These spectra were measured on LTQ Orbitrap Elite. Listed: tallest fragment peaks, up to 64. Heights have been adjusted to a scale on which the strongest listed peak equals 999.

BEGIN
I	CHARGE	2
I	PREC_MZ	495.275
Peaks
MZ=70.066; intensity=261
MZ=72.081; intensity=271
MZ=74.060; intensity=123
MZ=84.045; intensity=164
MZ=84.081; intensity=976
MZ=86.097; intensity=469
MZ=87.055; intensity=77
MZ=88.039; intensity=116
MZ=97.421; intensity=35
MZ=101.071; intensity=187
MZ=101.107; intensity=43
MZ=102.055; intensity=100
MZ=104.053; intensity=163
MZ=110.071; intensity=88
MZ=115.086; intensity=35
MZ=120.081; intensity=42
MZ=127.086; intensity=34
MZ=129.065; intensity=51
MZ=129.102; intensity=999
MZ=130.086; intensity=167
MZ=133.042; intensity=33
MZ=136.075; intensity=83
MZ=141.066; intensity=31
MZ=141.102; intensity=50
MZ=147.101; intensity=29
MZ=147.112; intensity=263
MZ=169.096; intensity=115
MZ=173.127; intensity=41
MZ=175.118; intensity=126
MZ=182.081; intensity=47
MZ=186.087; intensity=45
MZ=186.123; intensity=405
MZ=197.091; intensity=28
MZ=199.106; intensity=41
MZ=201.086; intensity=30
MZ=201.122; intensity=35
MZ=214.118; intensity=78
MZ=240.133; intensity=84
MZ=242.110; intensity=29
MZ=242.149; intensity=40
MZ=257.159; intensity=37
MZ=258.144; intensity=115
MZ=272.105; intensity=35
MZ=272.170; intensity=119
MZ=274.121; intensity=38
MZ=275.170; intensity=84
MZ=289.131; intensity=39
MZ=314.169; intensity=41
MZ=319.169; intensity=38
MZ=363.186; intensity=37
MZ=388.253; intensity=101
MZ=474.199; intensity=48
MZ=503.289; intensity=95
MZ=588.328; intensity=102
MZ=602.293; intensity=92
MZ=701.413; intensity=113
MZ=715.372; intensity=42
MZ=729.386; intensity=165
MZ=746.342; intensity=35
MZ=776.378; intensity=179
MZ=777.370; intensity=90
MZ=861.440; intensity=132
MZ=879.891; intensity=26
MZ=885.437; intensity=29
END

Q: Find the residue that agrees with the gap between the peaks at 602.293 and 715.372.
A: Measured gap 113.079 versus residue mass 113.084: a match to leucine or isoleucine (L/I).

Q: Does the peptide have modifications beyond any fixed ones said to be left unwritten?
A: Affirmative: carbamidomethylation on C2.

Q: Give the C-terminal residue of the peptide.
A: Lysine, symbol K.

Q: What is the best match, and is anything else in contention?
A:
#1 KC[Carbamidomethyl]IAELQK [99%]

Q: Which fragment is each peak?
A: 84.045: immonium E-H2O | 84.081: immonium K-NH3 | 86.097: immonium L/I | 101.071: immonium Q | 101.107: a1 | 102.055: immonium E | 129.102: y1-H2O | 130.086: y1-NH3 | 133.042: immonium C(cam) | 147.112: y1 | 257.159: y2-H2O | 258.144: y2-NH3 | 272.105: b2-NH3 | 275.170: y2 | 289.131: b2 | 314.169: internal-IAE | 388.253: y3 | 474.199: internal-C[Carbamidomethyl]IAE | 588.328: y5 | 602.293: b5 | 701.413: y6 | 715.372: b6 | 861.440: y7

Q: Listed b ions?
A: b2, b5 and b6.

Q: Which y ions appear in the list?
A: y1, y2, y3, y5, y6 and y7.